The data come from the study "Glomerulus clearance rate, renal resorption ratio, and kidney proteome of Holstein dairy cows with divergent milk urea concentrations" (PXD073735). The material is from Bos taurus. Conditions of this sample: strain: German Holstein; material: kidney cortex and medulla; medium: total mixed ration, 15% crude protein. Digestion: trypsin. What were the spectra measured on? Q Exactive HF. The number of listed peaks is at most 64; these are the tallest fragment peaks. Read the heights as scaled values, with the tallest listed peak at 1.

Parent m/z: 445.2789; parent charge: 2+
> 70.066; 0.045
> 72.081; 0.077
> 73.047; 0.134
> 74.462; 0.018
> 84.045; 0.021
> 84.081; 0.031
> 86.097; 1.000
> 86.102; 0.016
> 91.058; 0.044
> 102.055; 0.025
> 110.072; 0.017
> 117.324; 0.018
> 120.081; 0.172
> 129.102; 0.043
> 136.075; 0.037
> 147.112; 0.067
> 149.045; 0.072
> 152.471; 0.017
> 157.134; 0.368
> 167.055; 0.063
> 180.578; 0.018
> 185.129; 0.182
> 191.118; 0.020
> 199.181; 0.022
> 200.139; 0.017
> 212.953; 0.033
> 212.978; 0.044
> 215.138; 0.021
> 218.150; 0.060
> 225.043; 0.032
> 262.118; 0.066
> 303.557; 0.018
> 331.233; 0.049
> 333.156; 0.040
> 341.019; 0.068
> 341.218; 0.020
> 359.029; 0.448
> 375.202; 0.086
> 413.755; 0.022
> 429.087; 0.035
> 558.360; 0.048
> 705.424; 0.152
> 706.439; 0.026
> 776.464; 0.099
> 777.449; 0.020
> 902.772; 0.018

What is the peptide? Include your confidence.
LAFNLLAK
How sure: 99%

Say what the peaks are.
84.081 immonium K-NH3, 86.097 immonium L/I, 120.081 immonium F, 129.102 y1-H2O, 147.112 y1, 157.134 a2, 185.129 b2, 200.139 y2-H2O, 218.150 y2, 262.118 internal-FN, 331.233 y3, 333.156 internal-AFN, 341.218 internal-NLL, 375.202 internal-FNL, 558.360 y5, 705.424 y6, 776.464 y7